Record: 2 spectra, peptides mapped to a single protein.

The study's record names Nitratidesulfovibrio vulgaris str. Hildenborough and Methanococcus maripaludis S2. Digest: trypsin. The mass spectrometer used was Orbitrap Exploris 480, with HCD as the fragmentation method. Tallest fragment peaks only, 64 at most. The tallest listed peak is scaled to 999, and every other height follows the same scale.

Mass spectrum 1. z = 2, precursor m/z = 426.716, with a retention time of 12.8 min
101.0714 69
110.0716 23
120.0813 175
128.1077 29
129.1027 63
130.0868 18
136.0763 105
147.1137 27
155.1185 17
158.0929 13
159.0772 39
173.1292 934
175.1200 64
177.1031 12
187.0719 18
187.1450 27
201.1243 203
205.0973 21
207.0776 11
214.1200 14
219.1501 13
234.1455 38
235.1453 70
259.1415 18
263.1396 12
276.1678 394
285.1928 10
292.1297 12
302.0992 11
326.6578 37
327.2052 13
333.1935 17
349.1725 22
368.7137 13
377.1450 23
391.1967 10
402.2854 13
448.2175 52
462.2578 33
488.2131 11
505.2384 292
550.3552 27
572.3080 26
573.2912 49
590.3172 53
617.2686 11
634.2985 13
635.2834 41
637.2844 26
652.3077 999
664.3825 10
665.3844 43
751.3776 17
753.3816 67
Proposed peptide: TVFGGDTR
Match confidence: confident
What each peak is: 175.12 y1, 276.17 y2, 391.20 y3, 448.22 y4, 505.24 y5, 652.31 y6, 326.66 y6^2, 751.38 y7, 201.12 b2, 158.09 y1-NH3, 259.14 y2-NH3, 488.21 y5-NH3, 634.30 y6-H2O, 635.28 y6-NH3, 173.13 a2, 177.10 int. FG-CO, 205.10 int. FG, 377.15 int. FGGD, 120.08 imm. F

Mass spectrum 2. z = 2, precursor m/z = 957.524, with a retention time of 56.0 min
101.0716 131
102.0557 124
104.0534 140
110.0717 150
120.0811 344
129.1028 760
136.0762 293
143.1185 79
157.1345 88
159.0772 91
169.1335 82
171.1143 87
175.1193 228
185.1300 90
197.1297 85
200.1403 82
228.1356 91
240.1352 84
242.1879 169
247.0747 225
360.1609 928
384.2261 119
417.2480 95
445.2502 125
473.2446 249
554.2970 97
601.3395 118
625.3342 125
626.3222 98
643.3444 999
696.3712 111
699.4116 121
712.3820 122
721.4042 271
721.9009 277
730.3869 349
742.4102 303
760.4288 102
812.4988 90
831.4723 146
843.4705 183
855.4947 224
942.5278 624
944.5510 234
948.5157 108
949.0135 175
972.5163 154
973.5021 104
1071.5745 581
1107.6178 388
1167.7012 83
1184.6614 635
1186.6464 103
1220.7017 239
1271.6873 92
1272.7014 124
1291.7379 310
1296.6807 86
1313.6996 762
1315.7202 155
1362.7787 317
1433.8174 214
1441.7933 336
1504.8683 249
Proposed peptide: MDLLKELESLVPELER
Match confidence: confident
What each peak is: 175.12 y1, 417.25 y3, 643.34 y5, 742.41 y6, 855.49 y7, 942.53 y8, 1071.57 y9, 1184.66 y10, 1313.70 y11, 1441.79 y12, 721.40 y12^2, 247.07 b2, 360.16 b3, 473.24 b4, 601.34 b5, 730.39 b6, 843.47 b7, 972.52 b8, 1271.69 b11, 625.33 y5-H2O, 626.32 y5-NH3, 1296.68 y11-NH3, 712.38 b6-H2O, 445.25 a4, 948.52 p-H2O^2, 949.01 p-NH3^2, 169.13 int. VP-CO, 197.13 int. VP, 242.19 int. LK, 102.06 imm. E, 104.05 imm. M, 721.90 y12^2 M+1, 1272.70 b11 M+1

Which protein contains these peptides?
Phenylalanine--tRNA ligase alpha subunit (pheS, Q728R9, Nitratidesulfovibrio vulgaris).

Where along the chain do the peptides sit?
MDLLKELESLVPELER (1-16), TVFGGDTR (234-241).

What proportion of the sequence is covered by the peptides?
They account for 24 of the protein's 345 residues (7%).